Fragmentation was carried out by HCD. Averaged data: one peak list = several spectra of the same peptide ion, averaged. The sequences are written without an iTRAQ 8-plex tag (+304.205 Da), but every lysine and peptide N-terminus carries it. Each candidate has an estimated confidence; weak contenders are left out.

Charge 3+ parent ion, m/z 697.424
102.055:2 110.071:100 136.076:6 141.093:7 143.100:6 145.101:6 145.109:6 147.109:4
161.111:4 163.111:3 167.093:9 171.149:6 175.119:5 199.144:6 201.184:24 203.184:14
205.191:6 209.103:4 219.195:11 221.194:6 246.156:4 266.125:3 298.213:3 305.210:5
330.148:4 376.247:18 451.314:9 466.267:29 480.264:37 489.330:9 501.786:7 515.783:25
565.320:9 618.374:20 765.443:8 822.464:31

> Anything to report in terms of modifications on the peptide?
No, nothing to report.

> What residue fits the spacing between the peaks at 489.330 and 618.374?
Gap of 129.044 observed, consistent with residue mass 129.043 for glutamate (E).

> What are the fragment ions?
m/z 451.314: y1 +K
m/z 376.247: b1 +A
m/z 489.330: b2 +L
m/z 618.374: b3 +E
m/z 765.443: b4 +F
m/z 822.464: b5 +G
m/z 480.264: b6++ +H
m/z 515.783: b7++ +A
m/z 565.320: b8++ +V
m/z 171.149: VV-CO internal
m/z 199.144: VV internal
m/z 209.103: HA internal
m/z 266.125: GHA internal
m/z 298.213: VVV internal
m/z 102.055: imm E
m/z 110.071: imm H
m/z 305.210: intact tag

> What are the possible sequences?
#1 ALEFGHAVVVVVNK (99%)

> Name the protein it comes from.
Putative elongation factor TypA-like SVR3, chloroplastic (SVR3, F4K410), residues 193 to 206.

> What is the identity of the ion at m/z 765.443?
Peak at m/z 765.443, assigned b4: the first 4 residues (ALEF), charge 1+.